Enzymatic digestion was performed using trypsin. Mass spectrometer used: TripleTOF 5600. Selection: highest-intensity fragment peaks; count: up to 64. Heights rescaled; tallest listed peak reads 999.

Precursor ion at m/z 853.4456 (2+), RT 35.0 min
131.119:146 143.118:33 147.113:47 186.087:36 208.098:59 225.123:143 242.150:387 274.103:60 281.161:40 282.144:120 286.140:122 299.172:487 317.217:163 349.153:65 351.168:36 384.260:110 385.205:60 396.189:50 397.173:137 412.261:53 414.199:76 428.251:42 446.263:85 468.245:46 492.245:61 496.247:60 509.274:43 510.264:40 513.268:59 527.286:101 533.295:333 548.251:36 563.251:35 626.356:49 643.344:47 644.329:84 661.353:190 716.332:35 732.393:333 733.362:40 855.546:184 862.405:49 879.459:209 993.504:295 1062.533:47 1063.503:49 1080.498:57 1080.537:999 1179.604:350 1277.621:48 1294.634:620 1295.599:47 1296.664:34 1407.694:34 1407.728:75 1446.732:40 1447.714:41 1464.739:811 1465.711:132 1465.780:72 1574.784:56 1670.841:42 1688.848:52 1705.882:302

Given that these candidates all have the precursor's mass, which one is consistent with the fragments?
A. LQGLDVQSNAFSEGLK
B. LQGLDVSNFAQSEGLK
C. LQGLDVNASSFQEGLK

The peptide is LQGLDVSNFAQSEGLK (B).

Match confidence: 99%
Peak identities: 1080.537 [y10]; 1464.739 [y14]; 1294.634 [y12]; 299.172 [b3]; 242.150 [b2]; 1179.604 [y11]; 533.295 [y5]; 732.393 [y7]; 1705.882 [precursor]; 993.504 [y9]; 879.459 [y8]; 661.353 [y6]; 317.217 [y3]; 225.123 [b2-NH3]; 286.140 [GLD internal]; 282.144 [b3-NH3]; 384.260 [a4]; 527.286 [b5]; 446.263 [y4]; 644.329 [y6-NH3]; 414.199 [QGLD internal]; 1407.728 [y13]; 349.153 [SNF internal]; 274.103 [SEG internal]; 1574.784 [y15-H2O]; 412.261 [b4]; 1063.503 [y10-NH3]; 626.356 [b6]; 643.344 [y6-H2O]; 147.113 [y1]; 1062.533 [y10-H2O]; 509.274 [b5-H2O]; 428.251 [y4-H2O]; 1447.714 [y14-NH3]; 1446.732 [y14-H2O]; 281.161 [b3-H2O]; 510.264 [b5-NH3]; 186.087 [QG internal]